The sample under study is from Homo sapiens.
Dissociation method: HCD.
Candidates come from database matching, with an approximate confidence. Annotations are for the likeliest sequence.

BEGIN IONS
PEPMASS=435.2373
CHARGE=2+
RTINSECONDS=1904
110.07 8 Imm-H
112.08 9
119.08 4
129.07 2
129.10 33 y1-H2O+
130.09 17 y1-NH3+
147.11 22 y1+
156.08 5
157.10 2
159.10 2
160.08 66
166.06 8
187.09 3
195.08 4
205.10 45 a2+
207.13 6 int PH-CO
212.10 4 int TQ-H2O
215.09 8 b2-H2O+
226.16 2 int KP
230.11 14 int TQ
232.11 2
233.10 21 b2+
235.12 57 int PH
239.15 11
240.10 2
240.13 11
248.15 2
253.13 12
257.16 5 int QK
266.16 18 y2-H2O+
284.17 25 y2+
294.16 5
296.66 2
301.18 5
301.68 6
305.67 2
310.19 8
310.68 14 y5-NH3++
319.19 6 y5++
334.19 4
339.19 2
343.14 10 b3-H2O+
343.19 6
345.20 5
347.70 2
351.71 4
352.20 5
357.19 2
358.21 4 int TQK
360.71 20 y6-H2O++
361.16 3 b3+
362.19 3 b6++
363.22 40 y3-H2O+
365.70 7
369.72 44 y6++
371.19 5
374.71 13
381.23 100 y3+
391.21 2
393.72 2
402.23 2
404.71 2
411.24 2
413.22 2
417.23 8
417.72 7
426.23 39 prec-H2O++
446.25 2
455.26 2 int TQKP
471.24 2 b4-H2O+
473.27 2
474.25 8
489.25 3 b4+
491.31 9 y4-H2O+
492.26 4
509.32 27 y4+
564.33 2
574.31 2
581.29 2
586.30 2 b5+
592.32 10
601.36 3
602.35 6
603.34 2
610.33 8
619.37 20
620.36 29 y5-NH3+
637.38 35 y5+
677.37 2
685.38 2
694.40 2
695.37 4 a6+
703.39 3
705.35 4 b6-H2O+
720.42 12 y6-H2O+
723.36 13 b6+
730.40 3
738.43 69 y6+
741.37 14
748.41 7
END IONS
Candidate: MTQKPHK
Conf.: 99%
Competing matches: none in contention
PTMs: none
Calculated monoisotopic mass: 868.4589 Da
Bond coverage: 6 of 6
Protein match: Branched-chain-amino-acid aminotransferase, mitochondrial (BCAT2, O15382)
Observed mass: 868.460 Da